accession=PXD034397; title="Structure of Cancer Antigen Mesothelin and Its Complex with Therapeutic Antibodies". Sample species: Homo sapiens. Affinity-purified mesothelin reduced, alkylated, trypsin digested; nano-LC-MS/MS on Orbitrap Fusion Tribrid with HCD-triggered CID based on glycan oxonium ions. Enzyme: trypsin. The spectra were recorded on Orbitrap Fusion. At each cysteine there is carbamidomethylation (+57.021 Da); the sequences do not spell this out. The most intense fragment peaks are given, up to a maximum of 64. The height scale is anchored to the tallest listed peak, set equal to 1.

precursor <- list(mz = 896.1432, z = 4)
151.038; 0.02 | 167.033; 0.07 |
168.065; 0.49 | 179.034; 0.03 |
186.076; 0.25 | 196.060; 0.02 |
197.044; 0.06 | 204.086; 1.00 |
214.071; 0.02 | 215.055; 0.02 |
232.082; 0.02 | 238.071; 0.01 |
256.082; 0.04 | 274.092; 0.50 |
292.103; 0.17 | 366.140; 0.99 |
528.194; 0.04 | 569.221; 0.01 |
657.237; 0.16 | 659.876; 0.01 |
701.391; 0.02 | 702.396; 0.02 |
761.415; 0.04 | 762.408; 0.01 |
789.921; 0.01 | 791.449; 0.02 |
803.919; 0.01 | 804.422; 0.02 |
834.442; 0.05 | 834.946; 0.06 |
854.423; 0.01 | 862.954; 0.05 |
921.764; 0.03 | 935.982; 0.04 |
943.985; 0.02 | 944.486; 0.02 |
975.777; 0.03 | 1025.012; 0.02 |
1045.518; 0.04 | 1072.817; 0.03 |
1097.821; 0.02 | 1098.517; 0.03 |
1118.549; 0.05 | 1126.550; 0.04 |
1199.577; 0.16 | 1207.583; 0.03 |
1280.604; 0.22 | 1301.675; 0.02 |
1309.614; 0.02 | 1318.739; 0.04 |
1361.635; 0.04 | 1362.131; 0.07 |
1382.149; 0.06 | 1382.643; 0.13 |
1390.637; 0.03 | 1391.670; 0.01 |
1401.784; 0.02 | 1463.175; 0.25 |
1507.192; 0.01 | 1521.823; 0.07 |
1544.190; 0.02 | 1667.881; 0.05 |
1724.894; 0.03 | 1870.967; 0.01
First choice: no reliable match
Precursor neutral mass: 3580.544 Da